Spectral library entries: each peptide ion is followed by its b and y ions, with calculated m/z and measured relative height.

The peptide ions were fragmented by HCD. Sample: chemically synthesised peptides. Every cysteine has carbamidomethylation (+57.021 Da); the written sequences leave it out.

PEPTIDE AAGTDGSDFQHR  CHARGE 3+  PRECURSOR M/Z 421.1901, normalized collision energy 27
143.0815/596 = b2
156.5926/10 = y2^2+
175.1190/224 = y1
200.1030/70 = b3
294.1561/108 = y4^2+
301.1506/13 = b4
312.1779/339 = y2
351.6695/51 = y5^2+
395.1855/112 = y6^2+
416.1776/7 = b5
423.6963/552 = y7^2+
440.2365/236 = y3
473.1991/25 = b6
481.2097/671 = y8^2+
531.7336/282 = y9^2+
560.2443/1000 = y10^2+
587.3049/343 = y4
595.7629/277 = y11^2+
702.3318/292 = y5
789.3638/210 = y6
846.3853/397 = y7
961.4122/365 = y8
1062.4600/9 = y9

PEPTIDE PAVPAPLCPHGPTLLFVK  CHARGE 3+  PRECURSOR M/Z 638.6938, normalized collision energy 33
147.1128/91 = y1
169.0972/1000 = b2
197.1284/41 = y3^2+
246.1812/77 = y2
268.1656/302 = b3
393.2496/54 = y3
436.2554/11 = b5
506.3029/36 = y9^2+
554.8293/34 = y10^2+
634.8446/57 = y11^2+
691.3867/21 = y12^2+
739.9130/487 = y13^2+
775.4316/79 = y14^2+
817.5182/29 = y7
823.9580/357 = y15^2+
873.4922/33 = y16^2+
874.5397/86 = y8
1011.5986/31 = y9
1108.6514/186 = y10
1268.6820/33 = y11
1381.7661/11 = y12
1478.8188/20 = y13

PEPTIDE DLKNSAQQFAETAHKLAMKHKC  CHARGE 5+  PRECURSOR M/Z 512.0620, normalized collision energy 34
179.0485/1000 = y1
222.6048/57 = y3^2+
229.1183/286 = b2
279.6477/104 = b5^2+
286.6523/34 = y4^2+
307.1435/465 = y2
315.1663/128 = b6^2+
352.1725/46 = y5^2+
357.2133/76 = b3
379.1956/160 = b7^2+
384.8758/60 = y9^3+
387.6911/78 = y6^2+
408.5548/31 = y10^3+
442.2374/188 = y11^3+
443.2249/84 = b8^2+
444.2024/458 = y3
471.2562/178 = b4
485.2516/150 = y12^3+
508.2806/195 = y8^2+
508.9306/524 = y13^3+
552.2776/38 = b10^2+
557.9534/357 = y14^3+
558.2882/970 = b5
572.2973/161 = y4
576.8101/341 = y9^2+
594.9760/645 = b16^3+
600.6396/17 = y15^3+
612.3286/308 = y10^2+
629.3253/433 = b6
662.8525/517 = y11^2+
703.3378/122 = y5
727.3738/438 = y12^2+
757.3839/94 = b7
762.8923/485 = y13^2+
774.3749/165 = y6
793.4181/32 = b21^3+
836.4265/165 = y14^2+
885.4424/33 = b8
887.4590/168 = y7
891.9603/39 = b16^2+
900.4558/27 = y15^2+
1015.5540/71 = y8

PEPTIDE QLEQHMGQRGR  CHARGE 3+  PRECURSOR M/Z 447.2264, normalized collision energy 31
175.1190/55 = y1
232.1404/37 = y2
242.1499/29 = b2
258.6537/14 = y4^2+
287.1644/228 = y5^2+
352.6847/365 = y6^2+
371.1925/23 = b3
421.2141/696 = y7^2+
485.2434/498 = y8^2+
549.7647/1000 = y9^2+
573.3216/33 = y5
583.2802/34 = b10^2+
606.3068/252 = y10^2+
704.3621/28 = y6

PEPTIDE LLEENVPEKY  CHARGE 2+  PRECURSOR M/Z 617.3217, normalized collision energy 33
182.0812/31 = y1
227.1754/254 = b2
310.1761/290 = y2
356.2180/54 = b3
439.2187/57 = y3
485.2606/21 = b4
504.2376/4 = y8^2+
536.2715/1000 = y4
560.7797/3 = y9^2+
599.3035/25 = b5
635.3399/81 = y5
698.3719/37 = b6
749.3828/76 = y6
878.4254/118 = y7
1007.4680/371 = y8
1120.5521/95 = y9

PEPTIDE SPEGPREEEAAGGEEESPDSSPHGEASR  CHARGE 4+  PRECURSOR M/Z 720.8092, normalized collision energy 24
175.1190/11 = y1
185.0921/82 = b2
262.1510/12 = y2
314.1347/74 = b3
328.6592/10 = y6^2+
333.1881/49 = y3
371.1561/24 = b4
377.1799/74 = b7^2+
377.1855/74 = y7^2+
380.5074/66 = y11^3+
409.5181/42 = y12^3+
420.7016/23 = y8^2+
441.7012/20 = b8^2+
462.2307/14 = y4
464.2176/151 = y9^2+
495.5464/45 = y14^3+
506.2225/147 = b9^2+
519.2521/76 = y5
521.7311/56 = y10^2+
538.5607/44 = y15^3+
541.7411/538 = b10^2+
557.5678/58 = y16^3+
570.2574/878 = y11^2+
576.5750/186 = y17^3+
577.2596/570 = b11^2+
600.2540/165 = y18^3+
605.7704/315 = b12^2+
613.7734/844 = y12^2+
623.9330/41 = y19^3+
634.2811/213 = b13^2+
656.3110/30 = y6
678.2947/719 = y13^2+
698.8024/488 = b14^2+
742.8160/773 = y14^2+
753.3526/163 = b7
753.3638/163 = y7
763.3237/329 = b15^2+
807.3373/236 = y15^2+
827.8450/242 = b16^2+
835.8481/454 = y16^2+
837.3602/95 = y24^3+
840.3959/55 = y8
856.3674/214 = y25^3+
864.3588/1000 = y17^2+
871.3610/117 = b17^2+
882.3952/35 = b8
899.3816/130 = y26^3+
899.8774/251 = y18^2+
927.4279/57 = y9
931.7325/11 = y27^3+
935.3959/52 = y19^2+
977.4009/34 = b19^2+
999.9172/10 = y20^2+
1011.4378/121 = b9
1042.4548/21 = y10
1082.4749/218 = b10
1139.5076/105 = y11
1153.5120/269 = b11
1210.5334/130 = b12
1226.5397/35 = y12
1267.5549/66 = b13
1396.5975/44 = b14

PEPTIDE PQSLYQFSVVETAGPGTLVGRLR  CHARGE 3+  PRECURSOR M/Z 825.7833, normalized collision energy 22
226.1186/771 = b2
313.1506/179 = b3
426.2347/153 = b4
589.2980/108 = b5
599.3568/54 = y12^2+
713.4122/91 = y14^2+
717.3566/52 = b6
806.4625/198 = y16^2+
864.4250/44 = b7
879.9967/238 = y17^2+
944.0260/325 = y18^2+
1025.5576/489 = y19^2+
1082.0996/179 = y20^2+
1125.6157/1000 = y21^2+
1189.6450/82 = y22^2+

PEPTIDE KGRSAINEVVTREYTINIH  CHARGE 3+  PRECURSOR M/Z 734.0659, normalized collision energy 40
156.0768/1000 = y1
269.1608/88 = y2
342.2248/45 = b3
364.2141/15 = b7^2+
383.2037/17 = y3
428.7354/64 = b8^2+
478.2696/31 = b9^2+
500.2939/11 = b5
527.8038/20 = b10^2+
578.3276/9 = b11^2+
613.3780/20 = b6
656.3782/34 = b12^2+
720.8995/36 = b13^2+
727.4210/25 = b7
794.4099/12 = y13^2+
802.4312/34 = b14^2+
852.9550/70 = b15^2+
856.4636/61 = b8
909.4971/61 = b16^2+
955.5320/23 = b9
966.5185/240 = b17^2+
1023.0605/8 = b18^2+
1054.6003/21 = b10